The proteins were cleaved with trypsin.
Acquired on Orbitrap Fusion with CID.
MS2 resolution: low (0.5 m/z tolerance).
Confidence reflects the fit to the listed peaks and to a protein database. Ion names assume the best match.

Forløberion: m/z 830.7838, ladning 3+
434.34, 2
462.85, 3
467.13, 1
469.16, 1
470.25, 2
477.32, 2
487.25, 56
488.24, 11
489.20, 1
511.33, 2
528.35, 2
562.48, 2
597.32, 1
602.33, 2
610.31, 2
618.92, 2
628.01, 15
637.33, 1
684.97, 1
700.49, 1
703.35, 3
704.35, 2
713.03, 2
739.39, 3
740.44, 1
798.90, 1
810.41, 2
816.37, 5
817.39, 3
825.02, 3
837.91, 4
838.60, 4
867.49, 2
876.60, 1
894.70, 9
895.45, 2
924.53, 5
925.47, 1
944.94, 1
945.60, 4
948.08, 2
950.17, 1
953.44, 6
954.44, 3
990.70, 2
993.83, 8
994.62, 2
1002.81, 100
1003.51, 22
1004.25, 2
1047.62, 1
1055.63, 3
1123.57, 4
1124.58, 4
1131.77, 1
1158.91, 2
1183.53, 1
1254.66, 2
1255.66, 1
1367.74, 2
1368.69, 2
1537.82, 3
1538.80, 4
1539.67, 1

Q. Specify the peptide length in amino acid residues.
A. Its length is 22 residues.

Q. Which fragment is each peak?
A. 487.25 y4; 703.35 y6 +TD; 816.37 y7 +L; 953.44 y8 +H; 1123.57 y10 +GL; 739.39 b5; 810.41 b6 +A; 867.49 b7 +G; 924.53 b8 +G; 1055.63 b9 +M; 1254.66 b11 +QA; 628.01 b11^2; 1367.74 b12 +L; 1537.82 b14 +GL; 837.91 b15^2 +H; 894.70 b16^2 +L; 1002.81 b18^2 +TD; 488.24 y4 isotope; 704.35 y6 isotope; 740.44 b5 isotope; 817.39 y7 isotope; 925.47 b8 isotope; 954.44 y8 isotope; 1255.66 b11 isotope; 1368.69 b12 isotope

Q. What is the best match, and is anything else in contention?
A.
#1 [+229.1629]-PAIVEAGGMQALGLHLTDPSQR | very high